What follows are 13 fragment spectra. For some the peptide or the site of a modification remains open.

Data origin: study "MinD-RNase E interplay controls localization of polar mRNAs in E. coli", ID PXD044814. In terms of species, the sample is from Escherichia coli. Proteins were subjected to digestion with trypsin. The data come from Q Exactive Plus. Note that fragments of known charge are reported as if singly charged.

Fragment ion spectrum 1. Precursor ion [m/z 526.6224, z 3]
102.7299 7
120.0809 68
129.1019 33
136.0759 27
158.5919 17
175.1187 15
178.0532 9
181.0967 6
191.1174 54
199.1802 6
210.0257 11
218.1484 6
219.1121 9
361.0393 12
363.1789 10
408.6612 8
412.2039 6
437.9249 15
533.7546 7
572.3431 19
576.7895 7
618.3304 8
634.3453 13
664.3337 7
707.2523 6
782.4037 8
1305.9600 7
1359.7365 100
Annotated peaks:
218.1484	y2
572.3431	y11++
1359.7365	y13
219.1121	b2
129.1019	y1-H2O
191.1174	a2
120.0809	immonium F
Hits:
* AFTDAIKAGDIEKAK 60%

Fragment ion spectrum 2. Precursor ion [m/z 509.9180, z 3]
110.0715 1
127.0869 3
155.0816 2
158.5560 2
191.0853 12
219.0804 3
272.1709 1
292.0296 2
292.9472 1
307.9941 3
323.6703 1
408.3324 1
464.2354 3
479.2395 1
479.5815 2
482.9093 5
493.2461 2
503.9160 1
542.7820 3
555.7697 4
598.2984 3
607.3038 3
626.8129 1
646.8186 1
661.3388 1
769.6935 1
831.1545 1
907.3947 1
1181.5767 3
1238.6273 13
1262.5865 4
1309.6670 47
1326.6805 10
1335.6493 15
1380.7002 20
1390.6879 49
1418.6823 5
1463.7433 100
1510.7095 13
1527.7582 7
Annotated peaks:
1238.6273	y10
1309.6670	y11
1380.7002	y12
219.0804	b2
323.6703	y5-H2O++
646.8186	y11-NH3++
155.0816	b2-CH4SO
191.0853	a2
503.9160	prec-H2O+++
Hits:
* M[+15.9949]AASRPYAETMRK 90%
Modified residues: oxidation on M1
Calculated monoisotopic mass: 1526.7334 Da
Share of listed intensity explained: 29%
Order taken from the database: S4-K13

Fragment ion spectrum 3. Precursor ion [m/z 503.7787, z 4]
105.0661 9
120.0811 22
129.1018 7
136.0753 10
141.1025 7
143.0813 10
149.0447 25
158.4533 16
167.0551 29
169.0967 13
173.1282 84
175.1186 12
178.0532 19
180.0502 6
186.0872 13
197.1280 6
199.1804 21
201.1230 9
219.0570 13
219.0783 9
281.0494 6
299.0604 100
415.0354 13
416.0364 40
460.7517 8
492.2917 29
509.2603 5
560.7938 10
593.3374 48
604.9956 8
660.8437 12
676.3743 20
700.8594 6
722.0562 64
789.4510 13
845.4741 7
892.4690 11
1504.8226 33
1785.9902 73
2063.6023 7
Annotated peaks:
175.1186	y1
492.2917	y4
593.3374	y5
700.8594	y12++
201.1230	b2
660.8437	b12++
173.1282	a2
120.0811	immonium F
Hits:
* TVGQLLKEHNAEVTGFIR 90%
Modified residues: none
Calculated monoisotopic mass: 2011.0851 Da
Share of listed intensity explained: 26%
Order taken from the database: T1-V2, G3-L6, K7-E12, G15-I17

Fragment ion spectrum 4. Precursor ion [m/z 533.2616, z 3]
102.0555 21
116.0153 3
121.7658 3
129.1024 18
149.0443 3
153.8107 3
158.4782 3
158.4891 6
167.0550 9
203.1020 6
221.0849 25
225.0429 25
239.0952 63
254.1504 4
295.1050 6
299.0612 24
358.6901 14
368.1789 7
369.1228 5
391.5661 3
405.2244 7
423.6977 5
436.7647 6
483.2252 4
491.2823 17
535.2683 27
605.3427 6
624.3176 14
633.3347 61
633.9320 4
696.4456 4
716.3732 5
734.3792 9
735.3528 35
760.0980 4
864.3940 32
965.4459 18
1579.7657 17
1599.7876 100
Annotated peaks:
491.2823	y4
735.3528	y6
368.1789	y6++
864.3940	y7
965.4459	y8
483.2252	y8++
405.2244	b3
633.3347	b5
734.3792	b6
129.1024	y1-H2O
716.3732	b6-H2O
358.6901	b6-H2O++
605.3427	a5
102.0555	immonium E
Hits:
* RTFEVTEDESKEK 90%
Modified residues: none
Calculated monoisotopic mass: 1596.7631 Da
Share of listed intensity explained: 40%
Order taken from the database: R1-F3, E4-V5, D8-E9, S10-K13

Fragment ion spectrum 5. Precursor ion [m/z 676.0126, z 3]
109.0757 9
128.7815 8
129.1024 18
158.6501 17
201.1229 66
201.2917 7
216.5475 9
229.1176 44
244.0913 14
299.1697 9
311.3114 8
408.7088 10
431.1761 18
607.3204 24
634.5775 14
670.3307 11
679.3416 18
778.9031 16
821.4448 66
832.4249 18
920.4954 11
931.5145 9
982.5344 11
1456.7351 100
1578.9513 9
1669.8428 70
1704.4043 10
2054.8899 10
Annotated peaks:
679.3416	y11++
1456.7351	y12
1669.8428	y14
920.4954	y16++
244.0913	b3
670.3307	prec-NH3+++
Hits:
* DAGLNVVMDRC[+57.0215]PAIEIPR 90%
Modified residues: carbamidomethylation on C11
Calculated monoisotopic mass: 2025.0136 Da
Share of listed intensity explained: 35%
Order taken from the database: D1-A2, N5-V6, M8-R18

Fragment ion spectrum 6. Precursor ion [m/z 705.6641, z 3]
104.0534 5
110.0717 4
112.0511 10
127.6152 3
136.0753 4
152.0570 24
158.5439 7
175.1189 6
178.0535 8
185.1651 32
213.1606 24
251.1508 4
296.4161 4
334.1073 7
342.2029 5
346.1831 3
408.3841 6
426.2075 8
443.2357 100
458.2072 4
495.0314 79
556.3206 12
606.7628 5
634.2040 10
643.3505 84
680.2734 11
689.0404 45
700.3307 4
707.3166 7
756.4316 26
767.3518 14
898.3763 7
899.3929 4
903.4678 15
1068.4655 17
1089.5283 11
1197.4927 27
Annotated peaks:
175.1189	y1
346.1831	y3
443.2357	y4
556.3206	y5
643.3505	y6
756.4316	y7
903.4678	y8
1089.5283	y10
251.1508	b2
767.3518	b7
898.3763	b8
606.7628	b11++
680.2734	b12++
426.2075	y4-NH3
334.1073	int(GEM[+15.9949])
104.0534	immonium M
110.0717	immonium H
Hits:
* IHGLADC[+57.0215]MQGEM[+15.9949]ISLPGNR 99%
Modified residues: carbamidomethylation on C7 and oxidation on M12
Calculated monoisotopic mass: 2113.9707 Da
Share of listed intensity explained: 50%
Order taken from the database: I1-H2, G3-C7, G10-E11, G17-N18

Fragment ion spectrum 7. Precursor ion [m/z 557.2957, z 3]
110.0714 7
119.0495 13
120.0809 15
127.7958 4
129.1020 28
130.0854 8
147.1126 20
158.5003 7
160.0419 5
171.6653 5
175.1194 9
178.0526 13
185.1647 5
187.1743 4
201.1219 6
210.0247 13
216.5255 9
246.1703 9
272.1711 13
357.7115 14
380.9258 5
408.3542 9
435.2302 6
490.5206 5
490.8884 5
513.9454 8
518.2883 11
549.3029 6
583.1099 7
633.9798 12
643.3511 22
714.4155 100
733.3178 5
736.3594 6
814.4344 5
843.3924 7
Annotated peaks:
175.1194	y1
518.2883	y4
714.4155	y6
357.7115	y6++
643.3511	y12++
843.3924	b9
Hits:
* AAELAGNDTIPVEITR 90%
Modified residues: none
Calculated monoisotopic mass: 1668.8683 Da
Share of listed intensity explained: 38%
Order taken from the database: A1-L4, A5-T9, P11-V12, E13-T15

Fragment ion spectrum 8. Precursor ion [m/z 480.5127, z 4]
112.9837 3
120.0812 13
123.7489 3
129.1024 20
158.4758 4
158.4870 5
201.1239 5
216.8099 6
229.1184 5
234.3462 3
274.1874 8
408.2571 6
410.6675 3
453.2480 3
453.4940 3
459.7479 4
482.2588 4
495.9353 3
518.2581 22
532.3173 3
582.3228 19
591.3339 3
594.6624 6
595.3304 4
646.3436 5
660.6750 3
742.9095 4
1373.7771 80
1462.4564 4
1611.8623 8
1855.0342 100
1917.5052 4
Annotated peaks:
274.1874	y2
518.2581	y4
646.3436	y5
582.3228	y9++
1373.7771	y11
591.3339	y15+++
742.9095	y12-H2O++
482.2588	b5-CH4SO
201.1239	int(VE-CO)
229.1184	int(VE)
120.0812	immonium F
Hits:
* M[+15.9949]GLVEPLKELFKDEVR 90%
Modified residues: oxidation on M1
Calculated monoisotopic mass: 1918.0234 Da
Share of listed intensity explained: 46%
Order taken from the database: G2-E5, P6-L7, K8-F11, D13-E14, V15-R16

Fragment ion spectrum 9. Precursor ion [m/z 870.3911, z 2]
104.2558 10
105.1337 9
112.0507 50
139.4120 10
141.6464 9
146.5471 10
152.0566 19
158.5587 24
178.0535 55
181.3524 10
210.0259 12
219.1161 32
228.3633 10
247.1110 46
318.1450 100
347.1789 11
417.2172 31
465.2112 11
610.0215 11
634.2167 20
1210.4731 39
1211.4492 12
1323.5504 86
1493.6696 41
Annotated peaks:
465.2112	y4
1210.4731	y10
1323.5504	y11
1493.6696	y13
247.1110	b2
318.1450	b3
417.2172	b4
219.1161	a2
Hits:
* M[+15.9949]VAVIDENNC[+57.0215]IGC[+57.0215]TK 90%
Modified residues: oxidation on M1, carbamidomethylation on C10 and carbamidomethylation on C13
Calculated monoisotopic mass: 1738.7688 Da
Share of listed intensity explained: 58%
Order taken from the database: M1-V2, D6-I11, G12-K15

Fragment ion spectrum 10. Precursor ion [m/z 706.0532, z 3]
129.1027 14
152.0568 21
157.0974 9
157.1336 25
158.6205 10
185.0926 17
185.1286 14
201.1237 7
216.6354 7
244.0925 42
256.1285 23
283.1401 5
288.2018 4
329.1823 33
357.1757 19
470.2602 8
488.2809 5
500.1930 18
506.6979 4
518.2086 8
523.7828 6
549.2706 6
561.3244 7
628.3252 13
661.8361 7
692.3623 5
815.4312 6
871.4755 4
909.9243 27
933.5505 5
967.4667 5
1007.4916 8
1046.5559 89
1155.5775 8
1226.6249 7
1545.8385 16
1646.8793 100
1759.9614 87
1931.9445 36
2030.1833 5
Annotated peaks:
288.2018	y2
488.2809	y4
1046.5559	y9
523.7828	y9++
1545.8385	y14
1646.8793	y15
1759.9614	y16
244.0925	b3
357.1757	b4
470.2602	b5
815.4312	y15-NH3++
871.4755	y16-H2O++
329.1823	a4
201.1237	int(SL)
Hits:
* AGDIITSLNGKPLNSFAELR 90%
Modified residues: none
Calculated monoisotopic mass: 2115.1324 Da
Share of listed intensity explained: 58%
Order taken from the database: A1-D3, S7-K11, P12-F16, A17-E18, L19-R20

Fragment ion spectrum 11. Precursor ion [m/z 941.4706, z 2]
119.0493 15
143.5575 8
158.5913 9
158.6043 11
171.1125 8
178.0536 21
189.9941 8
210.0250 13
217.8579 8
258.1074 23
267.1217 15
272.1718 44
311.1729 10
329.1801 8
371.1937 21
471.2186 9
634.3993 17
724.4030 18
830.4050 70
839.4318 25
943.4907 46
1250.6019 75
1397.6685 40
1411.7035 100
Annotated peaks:
272.1718	y2
830.4050	y9
943.4907	y10
1411.7035	y14
471.2186	b5
1397.6685	b14
839.4318	y17-H2O++
171.1125	int(GI)
311.1729	int(AAAP)
Hits:
* ADGINPEELLGNSSAAAPR 90%
Modified residues: none
Calculated monoisotopic mass: 1880.9228 Da
Share of listed intensity explained: 57%
Order taken from the database: A1-N5, P6-L9, G11-S14, P18-R19

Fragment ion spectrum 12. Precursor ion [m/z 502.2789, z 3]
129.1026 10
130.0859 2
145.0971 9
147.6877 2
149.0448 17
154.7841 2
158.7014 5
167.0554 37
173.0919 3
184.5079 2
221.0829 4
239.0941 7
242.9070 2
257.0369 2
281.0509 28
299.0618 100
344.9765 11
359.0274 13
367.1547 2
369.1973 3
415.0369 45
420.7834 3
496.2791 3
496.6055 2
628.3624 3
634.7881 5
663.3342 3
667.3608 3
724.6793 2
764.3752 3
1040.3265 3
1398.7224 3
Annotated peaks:
663.3342	y6
764.3752	y7
173.0919	b2
628.3624	b6
129.1026	y1-H2O
130.0859	y1-NH3
145.0971	a2
496.2791	prec-H2O+++
496.6055	prec-NH3+++
Hits:
* TADKLVLTDSKGEK 90%
Modified residues: none
Calculated monoisotopic mass: 1503.8144 Da
Share of listed intensity explained: 11%
Order taken from the database: T1-A2, D3-V6, D9-K14

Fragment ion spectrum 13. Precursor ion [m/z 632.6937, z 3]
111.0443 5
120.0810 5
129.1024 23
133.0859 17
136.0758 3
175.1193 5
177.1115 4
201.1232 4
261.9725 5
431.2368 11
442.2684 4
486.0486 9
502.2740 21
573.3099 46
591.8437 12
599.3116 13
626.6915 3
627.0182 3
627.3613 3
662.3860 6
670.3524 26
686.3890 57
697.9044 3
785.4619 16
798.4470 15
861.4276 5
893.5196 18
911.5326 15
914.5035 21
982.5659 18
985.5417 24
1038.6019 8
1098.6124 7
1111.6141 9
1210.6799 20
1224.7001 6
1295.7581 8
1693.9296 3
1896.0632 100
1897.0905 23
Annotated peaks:
175.1193	y1
431.2368	y4
502.2740	y5
573.3099	y6
686.3890	y7
785.4619	y8
914.5035	y9
985.5417	y10
599.3116	b5
670.3524	b6
798.4470	b7
911.5326	b8
982.5659	b9
1111.6141	b10
1210.6799	b11
662.3860	b12++
697.9044	b13++
893.5196	b8-H2O
626.6915	prec-H2O+++
627.0182	prec-NH3+++
1896.0632	prec
442.2684	int(LEAK)
Hits:
* RAELEAKLAEVLAAANAR 99%
Modified residues: none
Calculated monoisotopic mass: 1895.0589 Da
Share of listed intensity explained: 75%
Order taken from the database: R1-E5, A15-A17